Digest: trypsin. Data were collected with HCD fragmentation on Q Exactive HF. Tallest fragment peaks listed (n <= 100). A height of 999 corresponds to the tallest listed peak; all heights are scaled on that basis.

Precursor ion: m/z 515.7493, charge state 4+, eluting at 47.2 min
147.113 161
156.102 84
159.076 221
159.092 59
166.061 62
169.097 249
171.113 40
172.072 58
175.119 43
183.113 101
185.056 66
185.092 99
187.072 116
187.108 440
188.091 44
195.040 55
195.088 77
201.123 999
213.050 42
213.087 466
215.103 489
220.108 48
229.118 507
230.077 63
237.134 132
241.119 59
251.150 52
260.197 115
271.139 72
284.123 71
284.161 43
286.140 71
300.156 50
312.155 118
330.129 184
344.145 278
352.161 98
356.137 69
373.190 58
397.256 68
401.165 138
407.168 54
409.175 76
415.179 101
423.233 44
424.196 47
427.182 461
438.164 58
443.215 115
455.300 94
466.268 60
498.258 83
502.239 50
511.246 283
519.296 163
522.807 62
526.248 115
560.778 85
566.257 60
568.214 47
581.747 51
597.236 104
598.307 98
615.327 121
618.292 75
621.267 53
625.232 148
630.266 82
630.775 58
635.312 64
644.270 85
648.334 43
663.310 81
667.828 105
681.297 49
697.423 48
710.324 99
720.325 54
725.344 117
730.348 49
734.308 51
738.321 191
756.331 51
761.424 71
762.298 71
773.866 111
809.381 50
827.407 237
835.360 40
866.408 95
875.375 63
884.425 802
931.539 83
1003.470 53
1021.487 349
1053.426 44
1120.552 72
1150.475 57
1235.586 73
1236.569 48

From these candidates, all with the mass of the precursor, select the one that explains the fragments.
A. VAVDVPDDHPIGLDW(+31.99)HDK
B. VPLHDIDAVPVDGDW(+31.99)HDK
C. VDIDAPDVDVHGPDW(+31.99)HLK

Best fit: C
b and y ions matched in the spectrum: 3 for A, 2 for B and 19 for C.

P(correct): 90%
Ion assignments:
- 147.113: y1
- 159.092: imm. W
- 187.108: a2
- 215.103: b2
- 260.197: y2
- 284.123: DAP internal
- 300.156: IDA internal
- 312.155: PDV internal
- 330.129: DVD internal
- 344.145: DID internal
- 352.161: DVH internal
- 397.256: y3
- 407.168: HGPD internal
- 415.179: DIDA internal
- 427.182: PDVD internal
- 443.215: b4
- 502.239: y8-H2O^2
- 511.246: y8^2
- 526.248: PDVDV internal
- 560.778: y9^2
- 568.214: PDW(+31.99)H internal
- 598.307: y4-NH3
- 615.327: y4
- 618.292: y10^2
- 663.310: PDVDVH internal
- 667.828: y11^2
- 681.297: PDW(+31.99)HL internal
- 725.344: y12^2
- 730.348: y5
- 773.866: y13^2
- 809.381: y14^2
- 827.407: y6
- 866.408: y7-H2O
- 884.425: y7
- 1003.470: y8-H2O
- 1021.487: y8
- 1120.552: y9
- 1235.586: y10